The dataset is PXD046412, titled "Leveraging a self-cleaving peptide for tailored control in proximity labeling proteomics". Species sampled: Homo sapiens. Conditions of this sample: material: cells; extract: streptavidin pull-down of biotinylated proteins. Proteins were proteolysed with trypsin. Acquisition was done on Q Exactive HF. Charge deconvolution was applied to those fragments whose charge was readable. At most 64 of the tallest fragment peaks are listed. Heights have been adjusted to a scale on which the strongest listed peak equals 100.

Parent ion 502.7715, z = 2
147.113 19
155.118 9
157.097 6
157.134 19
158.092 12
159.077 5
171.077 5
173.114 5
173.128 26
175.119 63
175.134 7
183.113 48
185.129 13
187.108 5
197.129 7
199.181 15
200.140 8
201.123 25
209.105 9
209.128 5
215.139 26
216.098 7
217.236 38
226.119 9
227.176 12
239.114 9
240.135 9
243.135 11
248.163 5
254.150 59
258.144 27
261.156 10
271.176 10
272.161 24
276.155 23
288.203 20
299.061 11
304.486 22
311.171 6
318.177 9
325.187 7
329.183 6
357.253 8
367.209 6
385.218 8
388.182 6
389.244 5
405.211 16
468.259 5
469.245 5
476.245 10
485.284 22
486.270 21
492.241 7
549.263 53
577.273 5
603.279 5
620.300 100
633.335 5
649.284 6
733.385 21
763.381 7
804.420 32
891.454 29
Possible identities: {"LSAIAGSSGNK": "almost certain, 99%"}
Modifications: none
Molecular formula: C41H73N13O16
Mass error: -1.4 ppm
Share of listed intensity explained: 51%
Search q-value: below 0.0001
Taxon: Homo sapiens
Measured neutral mass: 1003.528 Da
Residues the ladder does not order: none
Peak annotations:
147.113 19 y1
155.118 9 n/a
157.097 6 n/a
157.134 19 internal AI-CO
158.092 12 n/a
159.077 5 internal SA
171.077 5 n/a
173.114 5 n/a
173.128 26 a2
175.119 63 n/a
175.134 7 n/a
183.113 48 b2-H2O
185.129 13 internal AI
187.108 5 n/a
197.129 7 n/a
199.181 15 n/a
200.140 8 n/a
201.123 25 b2
209.105 9 n/a
209.128 5 n/a
215.139 26 n/a
216.098 7 internal AGS
217.236 38 n/a
226.119 9 n/a
227.176 12 n/a
239.114 9 n/a
240.135 9 n/a
243.135 11 n/a
248.163 5 n/a
254.150 59 b3-H2O
258.144 27 n/a
261.156 10 y2
271.176 10 n/a
272.161 24 b3
276.155 23 n/a
288.203 20 n/a
299.061 11 n/a
304.486 22 n/a
311.171 6 n/a
318.177 9 y3
325.187 7 n/a
329.183 6 internal IAGS
357.253 8 n/a
367.209 6 n/a
385.218 8 n/a
388.182 6 y4-NH3
389.244 5 n/a
405.211 16 y4
468.259 5 n/a
469.245 5 n/a
476.245 10 n/a
485.284 22 n/a
486.270 21 n/a
492.241 7 y5
549.263 53 y6
577.273 5 n/a
603.279 5 y7-NH3
620.300 100 y7
633.335 5 n/a
649.284 6 n/a
733.385 21 y8
763.381 7 n/a
804.420 32 y9
891.454 29 y10